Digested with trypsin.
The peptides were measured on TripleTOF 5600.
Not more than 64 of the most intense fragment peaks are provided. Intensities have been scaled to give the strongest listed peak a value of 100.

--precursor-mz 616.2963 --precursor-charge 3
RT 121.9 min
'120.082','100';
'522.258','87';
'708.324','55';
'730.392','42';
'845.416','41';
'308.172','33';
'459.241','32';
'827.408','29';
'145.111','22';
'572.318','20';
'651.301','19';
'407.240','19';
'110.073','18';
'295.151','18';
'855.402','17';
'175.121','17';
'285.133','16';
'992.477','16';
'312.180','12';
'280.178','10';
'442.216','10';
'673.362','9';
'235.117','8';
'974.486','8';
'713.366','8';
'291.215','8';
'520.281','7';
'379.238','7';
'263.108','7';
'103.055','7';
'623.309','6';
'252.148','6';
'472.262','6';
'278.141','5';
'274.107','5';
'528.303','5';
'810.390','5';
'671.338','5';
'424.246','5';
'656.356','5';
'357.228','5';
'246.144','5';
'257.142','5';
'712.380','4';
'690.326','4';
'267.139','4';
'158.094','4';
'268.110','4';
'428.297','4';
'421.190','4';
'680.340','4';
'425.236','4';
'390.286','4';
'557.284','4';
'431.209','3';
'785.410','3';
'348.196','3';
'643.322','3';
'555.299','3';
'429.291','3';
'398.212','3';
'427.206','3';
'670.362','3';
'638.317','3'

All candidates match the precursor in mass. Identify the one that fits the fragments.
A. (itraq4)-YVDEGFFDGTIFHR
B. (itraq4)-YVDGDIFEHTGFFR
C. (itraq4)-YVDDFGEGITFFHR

A
b and y ions with a match: 12 for A, 4 for B and 6 for C.

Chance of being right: 0.99
Fragment matches:
imm H 110.073
imm F 120.082
y1-NH3+ 158.094
y1+ 175.121
a1+ 280.178
internal FH 285.133
y2-NH3+ 295.151
b1+ 308.172
y2+ 312.180
a2+ 379.238
internal IFH 398.212
b2+ 407.240
y3-NH3+ 442.216
y3+ 459.241
b3+ 522.258
y4-NH3+ 555.299
y4+ 572.318
a4+ 623.309
b4+ 651.301
y5-NH3+ 656.356
y5+ 673.362
b5-H2O+ 690.326
b5+ 708.324
y6-H2O+ 712.380
y6-NH3+ 713.366
y6+ 730.392
y7-H2O+ 827.408
y7+ 845.416
b6+ 855.402
y8-H2O+ 974.486
y8+ 992.477